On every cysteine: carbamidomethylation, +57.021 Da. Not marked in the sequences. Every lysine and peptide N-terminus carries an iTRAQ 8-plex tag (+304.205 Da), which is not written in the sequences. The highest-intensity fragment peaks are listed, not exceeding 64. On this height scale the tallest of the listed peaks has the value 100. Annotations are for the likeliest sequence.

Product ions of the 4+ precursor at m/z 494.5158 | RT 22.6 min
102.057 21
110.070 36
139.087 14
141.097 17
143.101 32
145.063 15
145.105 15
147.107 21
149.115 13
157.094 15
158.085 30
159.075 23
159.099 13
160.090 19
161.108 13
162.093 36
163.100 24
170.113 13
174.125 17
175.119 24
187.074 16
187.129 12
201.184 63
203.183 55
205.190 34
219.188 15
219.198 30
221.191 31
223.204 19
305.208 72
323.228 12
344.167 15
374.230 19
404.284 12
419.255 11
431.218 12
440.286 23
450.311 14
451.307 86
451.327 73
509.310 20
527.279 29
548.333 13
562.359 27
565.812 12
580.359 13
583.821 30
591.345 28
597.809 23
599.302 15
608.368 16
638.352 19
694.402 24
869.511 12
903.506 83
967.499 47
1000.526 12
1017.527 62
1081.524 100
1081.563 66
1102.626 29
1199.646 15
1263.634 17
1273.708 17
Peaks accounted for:
y1: 451.327
y2: 580.359
y4: 694.402
b5: 967.499
b6: 1081.524
b7(2+): 597.809
y2-H2O: 562.359
b2-NH3: 591.345
b8-H2O: 1263.634
Proposed peptide: FRPM(ox)DNLSGGEK (98%)
Mods: oxidation on M4 | Theoretical neutral mass: 1974.0454 Da | Error: -5.7 ppm | Bond coverage: 6 of 11 | Residues the ladder does not order: F1-D5

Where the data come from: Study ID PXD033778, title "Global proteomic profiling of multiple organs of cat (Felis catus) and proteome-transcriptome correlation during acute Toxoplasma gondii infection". Sample organism: Felis catus. Sample details: time: 7 days post-infection. Digest: trypsin. Spectra were acquired on TripleTOF 5600.